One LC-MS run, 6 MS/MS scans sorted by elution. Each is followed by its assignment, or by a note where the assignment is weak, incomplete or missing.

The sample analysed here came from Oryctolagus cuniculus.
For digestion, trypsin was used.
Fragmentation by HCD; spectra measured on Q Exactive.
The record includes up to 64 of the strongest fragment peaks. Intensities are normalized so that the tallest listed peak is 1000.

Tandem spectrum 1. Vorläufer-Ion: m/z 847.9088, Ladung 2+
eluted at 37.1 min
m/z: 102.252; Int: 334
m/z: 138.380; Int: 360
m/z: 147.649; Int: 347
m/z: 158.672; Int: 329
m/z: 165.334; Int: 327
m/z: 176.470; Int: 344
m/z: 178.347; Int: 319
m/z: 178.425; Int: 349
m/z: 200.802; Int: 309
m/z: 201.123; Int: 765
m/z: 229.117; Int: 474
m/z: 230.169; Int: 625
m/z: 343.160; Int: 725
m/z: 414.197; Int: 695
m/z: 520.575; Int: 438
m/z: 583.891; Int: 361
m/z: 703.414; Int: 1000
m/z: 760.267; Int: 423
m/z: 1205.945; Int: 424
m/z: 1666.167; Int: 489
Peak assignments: 703.414 is y4; 229.117 is b2 +DI; 343.160 is b3 +N; 414.197 is b4 +A; 201.123 is a2; 230.169 is whole tag
Top candidate: DINAYNGDEPTEK[TMT6plex], 80%; alternatively another sequence or form, 20%

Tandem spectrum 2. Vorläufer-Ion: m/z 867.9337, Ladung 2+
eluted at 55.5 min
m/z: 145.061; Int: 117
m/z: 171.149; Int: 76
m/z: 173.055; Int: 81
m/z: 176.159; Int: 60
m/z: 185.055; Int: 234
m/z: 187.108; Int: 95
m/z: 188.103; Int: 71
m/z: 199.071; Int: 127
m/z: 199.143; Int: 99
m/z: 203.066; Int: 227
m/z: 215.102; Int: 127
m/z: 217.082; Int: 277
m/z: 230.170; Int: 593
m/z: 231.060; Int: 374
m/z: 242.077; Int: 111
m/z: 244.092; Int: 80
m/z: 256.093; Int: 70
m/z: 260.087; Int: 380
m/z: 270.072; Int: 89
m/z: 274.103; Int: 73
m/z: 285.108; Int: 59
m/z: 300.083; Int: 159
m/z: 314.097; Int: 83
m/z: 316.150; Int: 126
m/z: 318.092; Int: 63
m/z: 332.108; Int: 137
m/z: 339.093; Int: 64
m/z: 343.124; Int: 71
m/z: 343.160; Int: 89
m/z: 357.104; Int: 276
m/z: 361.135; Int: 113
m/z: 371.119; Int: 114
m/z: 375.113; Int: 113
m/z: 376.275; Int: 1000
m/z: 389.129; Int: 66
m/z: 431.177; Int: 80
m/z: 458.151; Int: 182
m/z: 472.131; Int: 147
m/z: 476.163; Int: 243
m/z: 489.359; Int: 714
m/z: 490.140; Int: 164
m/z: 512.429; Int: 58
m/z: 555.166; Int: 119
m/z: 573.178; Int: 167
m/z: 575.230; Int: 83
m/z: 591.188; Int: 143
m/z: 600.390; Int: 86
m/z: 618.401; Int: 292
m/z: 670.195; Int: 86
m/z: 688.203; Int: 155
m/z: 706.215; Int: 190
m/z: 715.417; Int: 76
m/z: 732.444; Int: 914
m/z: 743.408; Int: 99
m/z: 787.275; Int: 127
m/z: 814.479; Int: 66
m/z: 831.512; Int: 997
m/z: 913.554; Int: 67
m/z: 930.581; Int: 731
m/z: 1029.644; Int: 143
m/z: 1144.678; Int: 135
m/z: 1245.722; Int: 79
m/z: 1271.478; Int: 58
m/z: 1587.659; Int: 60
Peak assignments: 376.275 is y1 +K[TMT6plex]; 489.359 is y2 +L; 618.401 is y3 +E; 732.444 is y4 +N; 831.512 is y5 +V; 930.581 is y6 +V; 1029.644 is y7 +V; 1144.678 is y8 +D; 1245.722 is y9 +T; 231.060 is b2 +DD; 318.092 is b3 +S; 375.113 is b4 +G; 490.140 is b5 +D; 591.188 is b6 +T; 706.215 is b7 +D; 600.390 is y3-H2O; 715.417 is y4-NH3; 814.479 is y5-NH3; 913.554 is y6-NH3; 300.083 is b3-H2O; 357.104 is b4-H2O; 472.131 is b5-H2O; 573.178 is b6-H2O; 688.203 is b7-H2O; 787.275 is b8-H2O; 203.066 is a2; 145.061 is int(SG); 171.149 is int(VV-CO); 173.055 is int(GD); 187.108 is int(DV-CO); 199.071 is int(DT-H2O); 199.143 is int(VV); 215.102 is int(DV); 217.082 is int(DT); 242.077 is int(DSG-H2O); 244.092 is int(NE); 256.093 is int(GDT-H2O); 260.087 is int(DSG); 274.103 is int(GDT); 314.097 is int(DTD-H2O); 316.150 is int(TDV); 332.108 is int(DTD); 343.160 is int(VNE); 361.135 is int(SGDT); 389.129 is int(GDTD); 431.177 is int(DTDV); 230.170 is whole tag
Top candidate: DDSGDTDVVVNELK[TMT6plex], 99%

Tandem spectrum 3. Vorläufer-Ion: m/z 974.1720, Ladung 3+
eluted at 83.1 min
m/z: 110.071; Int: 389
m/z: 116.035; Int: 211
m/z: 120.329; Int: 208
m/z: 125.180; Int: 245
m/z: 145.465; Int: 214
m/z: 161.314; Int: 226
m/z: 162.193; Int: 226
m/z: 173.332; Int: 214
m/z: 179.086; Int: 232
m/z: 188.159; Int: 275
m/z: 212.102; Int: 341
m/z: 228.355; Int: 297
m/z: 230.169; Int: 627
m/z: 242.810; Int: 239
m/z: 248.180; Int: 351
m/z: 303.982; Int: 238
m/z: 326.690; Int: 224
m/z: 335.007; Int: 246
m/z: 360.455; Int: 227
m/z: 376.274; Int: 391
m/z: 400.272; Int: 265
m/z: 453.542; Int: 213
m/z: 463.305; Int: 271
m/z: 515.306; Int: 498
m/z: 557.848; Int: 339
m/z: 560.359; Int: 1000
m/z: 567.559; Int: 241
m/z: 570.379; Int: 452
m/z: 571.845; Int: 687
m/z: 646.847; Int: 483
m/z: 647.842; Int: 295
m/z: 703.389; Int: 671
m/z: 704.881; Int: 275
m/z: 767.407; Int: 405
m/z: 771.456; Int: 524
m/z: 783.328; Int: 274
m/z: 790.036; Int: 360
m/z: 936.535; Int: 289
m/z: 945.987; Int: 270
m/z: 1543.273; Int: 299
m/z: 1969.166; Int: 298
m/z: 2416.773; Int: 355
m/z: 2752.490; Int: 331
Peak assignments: 376.274 is y1 +K[TMT6plex]; 463.305 is y2 +S; 560.359 is y3 +P; 771.456 is y5 +PN; 515.306 is b7²⁺; 571.845 is b8²⁺ +L; 767.407 is b11²⁺ +C[Methylthio]LE; 945.987 is b14²⁺ +LED; 230.169 is whole tag
Top candidate: [TMT6plex]-RPVAVYNLC[Methylthio]LELEDGDSPNPSK[TMT6plex], 90%

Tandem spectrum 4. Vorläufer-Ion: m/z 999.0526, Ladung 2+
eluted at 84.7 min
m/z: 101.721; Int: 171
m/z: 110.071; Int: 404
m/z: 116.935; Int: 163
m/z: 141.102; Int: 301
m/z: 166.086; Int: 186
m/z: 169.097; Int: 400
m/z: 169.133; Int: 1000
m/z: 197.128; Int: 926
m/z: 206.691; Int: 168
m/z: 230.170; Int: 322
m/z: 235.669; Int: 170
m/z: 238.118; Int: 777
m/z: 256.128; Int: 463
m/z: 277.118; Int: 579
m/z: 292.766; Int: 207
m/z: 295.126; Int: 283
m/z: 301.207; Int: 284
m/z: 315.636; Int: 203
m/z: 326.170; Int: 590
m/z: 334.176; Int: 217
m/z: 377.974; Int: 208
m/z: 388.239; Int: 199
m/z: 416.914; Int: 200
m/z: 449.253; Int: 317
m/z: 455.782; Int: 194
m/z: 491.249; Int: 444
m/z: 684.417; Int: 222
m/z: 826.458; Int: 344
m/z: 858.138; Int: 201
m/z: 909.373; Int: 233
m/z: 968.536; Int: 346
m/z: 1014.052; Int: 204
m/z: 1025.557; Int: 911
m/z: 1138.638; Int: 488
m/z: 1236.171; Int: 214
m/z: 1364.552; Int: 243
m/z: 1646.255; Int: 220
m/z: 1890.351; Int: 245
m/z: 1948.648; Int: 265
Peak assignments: 166.086 is y1 +F; 295.126 is y2 +E; 491.249 is y4 +PV; 301.207 is b1 +[TMT6plex]-A; 388.239 is b2 +S; 826.458 is b7; 968.536 is b9 +AA; 1025.557 is b10 +G; 1138.638 is b11 +I; 277.118 is y2-H2O; 238.118 is int(PAS-H2O); 256.128 is int(PAS); 326.170 is int(PVE); 230.170 is whole tag
Top candidate: [TMT6plex]-ASGPGLNAAGIPASLPVEF, 99%

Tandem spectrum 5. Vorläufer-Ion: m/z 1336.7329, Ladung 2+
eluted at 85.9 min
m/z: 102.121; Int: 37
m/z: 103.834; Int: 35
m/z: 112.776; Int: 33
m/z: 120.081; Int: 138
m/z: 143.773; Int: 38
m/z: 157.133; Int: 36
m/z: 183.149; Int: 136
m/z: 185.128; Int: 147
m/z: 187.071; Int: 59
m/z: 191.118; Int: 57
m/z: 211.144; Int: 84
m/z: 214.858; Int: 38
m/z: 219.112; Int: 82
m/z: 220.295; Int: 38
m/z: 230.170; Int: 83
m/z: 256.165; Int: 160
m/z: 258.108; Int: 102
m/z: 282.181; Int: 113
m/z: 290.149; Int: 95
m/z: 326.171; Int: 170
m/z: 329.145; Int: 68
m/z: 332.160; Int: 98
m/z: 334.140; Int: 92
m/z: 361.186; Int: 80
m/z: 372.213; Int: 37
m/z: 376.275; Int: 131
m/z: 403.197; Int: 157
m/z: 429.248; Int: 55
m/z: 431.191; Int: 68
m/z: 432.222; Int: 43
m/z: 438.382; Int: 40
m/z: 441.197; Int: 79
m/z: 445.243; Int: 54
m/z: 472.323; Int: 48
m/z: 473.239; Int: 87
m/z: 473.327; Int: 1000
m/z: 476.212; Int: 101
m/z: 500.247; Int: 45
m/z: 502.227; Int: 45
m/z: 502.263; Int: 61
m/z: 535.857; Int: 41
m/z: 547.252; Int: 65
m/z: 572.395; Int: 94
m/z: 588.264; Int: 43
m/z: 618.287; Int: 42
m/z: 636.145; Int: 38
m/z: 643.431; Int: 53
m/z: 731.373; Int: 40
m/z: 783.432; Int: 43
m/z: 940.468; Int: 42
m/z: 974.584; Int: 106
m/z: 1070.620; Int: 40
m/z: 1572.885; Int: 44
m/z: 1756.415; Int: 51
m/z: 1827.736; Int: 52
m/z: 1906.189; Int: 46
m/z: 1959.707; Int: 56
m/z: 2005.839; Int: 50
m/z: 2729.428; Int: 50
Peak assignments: 376.275 is y1 +K[TMT6plex]; 473.327 is y2 +P; 572.395 is y3 +V; 643.431 is y4 +A; 974.584 is y7 +PAY; 185.128 is b2 +IA; 256.165 is b3 +A; 731.373 is b8; 157.133 is a2; 258.108 is int(ADA); 282.181 is int(PIA); 290.149 is int(AAF); 326.171 is int(DPI); 329.145 is int(ADAA); 332.160 is int(PAY); 334.140 is int(FAD); 361.186 is int(AAFA); 403.197 is int(APAY); 429.248 is int(FPIA); 441.197 is int(DPID); 473.239 is int(PIDF); 502.263 is int(PAYAV); 120.081 is immonium F; 230.170 is whole tag
Top candidate: IAAFADAAVDPIDFPIAPAYAVPK[TMT6plex], 90%

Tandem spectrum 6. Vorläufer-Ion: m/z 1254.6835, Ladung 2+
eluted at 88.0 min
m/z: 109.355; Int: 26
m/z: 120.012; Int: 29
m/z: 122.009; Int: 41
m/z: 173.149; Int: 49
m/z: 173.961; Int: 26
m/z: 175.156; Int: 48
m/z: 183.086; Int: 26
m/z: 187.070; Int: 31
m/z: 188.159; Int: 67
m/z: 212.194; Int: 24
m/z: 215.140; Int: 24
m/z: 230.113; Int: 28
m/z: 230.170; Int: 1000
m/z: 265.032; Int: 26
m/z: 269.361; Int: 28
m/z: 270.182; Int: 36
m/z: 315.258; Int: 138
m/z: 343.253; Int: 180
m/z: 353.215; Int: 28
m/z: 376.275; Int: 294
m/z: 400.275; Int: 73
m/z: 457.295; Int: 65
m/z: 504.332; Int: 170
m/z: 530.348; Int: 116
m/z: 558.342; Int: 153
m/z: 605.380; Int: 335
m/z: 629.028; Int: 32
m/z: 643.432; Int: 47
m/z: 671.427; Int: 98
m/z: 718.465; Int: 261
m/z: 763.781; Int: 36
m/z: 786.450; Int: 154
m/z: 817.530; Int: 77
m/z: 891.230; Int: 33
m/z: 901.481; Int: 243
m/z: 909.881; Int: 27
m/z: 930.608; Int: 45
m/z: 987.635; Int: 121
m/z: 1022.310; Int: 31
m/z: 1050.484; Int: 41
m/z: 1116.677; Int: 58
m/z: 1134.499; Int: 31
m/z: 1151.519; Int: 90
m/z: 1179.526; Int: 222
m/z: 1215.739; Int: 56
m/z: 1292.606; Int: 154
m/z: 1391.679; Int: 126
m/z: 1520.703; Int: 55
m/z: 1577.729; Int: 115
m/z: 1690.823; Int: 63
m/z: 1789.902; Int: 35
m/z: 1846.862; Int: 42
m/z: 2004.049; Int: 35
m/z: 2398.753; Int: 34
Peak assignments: 376.275 is y1 +K[TMT6plex]; 504.332 is y2 +Q; 605.380 is y3 +T; 718.465 is y4 +L; 817.530 is y5 +V; 930.608 is y6 +L; 987.635 is y7 +G; 1116.677 is y8 +E; 1215.739 is y9 +V; 343.253 is b1 +[TMT6plex]-L; 400.275 is b2 +G; 457.295 is b3 +G; 558.342 is b4 +T; 671.427 is b5 +I; 786.450 is b6 +D; 901.481 is b7 +D; 1050.484 is b8 +C[Methylthio]; 1179.526 is b9 +E; 1292.606 is b10 +L; 1391.679 is b11 +V; 1520.703 is b12 +E; 1577.729 is b13 +G; 1690.823 is b14 +L; 1789.902 is b15 +V; 2004.049 is b17 +LT; 315.258 is a1; 530.348 is a4; 643.432 is a5; 1151.519 is a9; 187.070 is int(EG); 215.140 is int(TI); 230.113 is int(TQ); 265.032 is int(DC[Methylthio]); 270.182 is int(GLV); 230.170 is whole tag
Top candidate: [TMT6plex]-LGGTIDDC[Methylthio]ELVEGLVLTQK[TMT6plex] isolated at M+1, 99%